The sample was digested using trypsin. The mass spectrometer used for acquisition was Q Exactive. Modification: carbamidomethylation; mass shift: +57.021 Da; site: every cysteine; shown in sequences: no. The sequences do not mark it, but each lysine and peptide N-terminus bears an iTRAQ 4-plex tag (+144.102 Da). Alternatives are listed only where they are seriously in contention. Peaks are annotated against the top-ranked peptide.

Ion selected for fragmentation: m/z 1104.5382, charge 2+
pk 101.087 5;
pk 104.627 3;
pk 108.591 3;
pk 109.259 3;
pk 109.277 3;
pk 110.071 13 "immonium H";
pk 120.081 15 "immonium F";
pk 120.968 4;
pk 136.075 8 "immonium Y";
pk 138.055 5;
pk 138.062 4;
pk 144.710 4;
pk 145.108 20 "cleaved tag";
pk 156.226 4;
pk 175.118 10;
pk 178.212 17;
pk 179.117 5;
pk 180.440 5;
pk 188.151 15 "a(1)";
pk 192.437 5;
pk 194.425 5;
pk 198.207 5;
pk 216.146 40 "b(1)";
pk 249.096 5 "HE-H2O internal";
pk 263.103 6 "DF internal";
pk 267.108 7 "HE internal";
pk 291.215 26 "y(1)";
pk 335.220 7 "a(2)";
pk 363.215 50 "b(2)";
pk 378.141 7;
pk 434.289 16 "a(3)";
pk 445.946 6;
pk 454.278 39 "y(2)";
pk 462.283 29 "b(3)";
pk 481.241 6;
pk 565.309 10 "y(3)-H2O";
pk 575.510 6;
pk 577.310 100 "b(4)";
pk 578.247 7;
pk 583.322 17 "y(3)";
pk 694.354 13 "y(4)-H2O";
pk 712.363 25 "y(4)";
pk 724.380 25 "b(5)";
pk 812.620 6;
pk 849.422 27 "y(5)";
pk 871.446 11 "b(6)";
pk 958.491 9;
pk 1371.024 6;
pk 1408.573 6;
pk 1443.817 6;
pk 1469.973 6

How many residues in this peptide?
Its length is 15 residues.

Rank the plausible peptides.
AFVDFFSQCLHEEYK, probability 0.99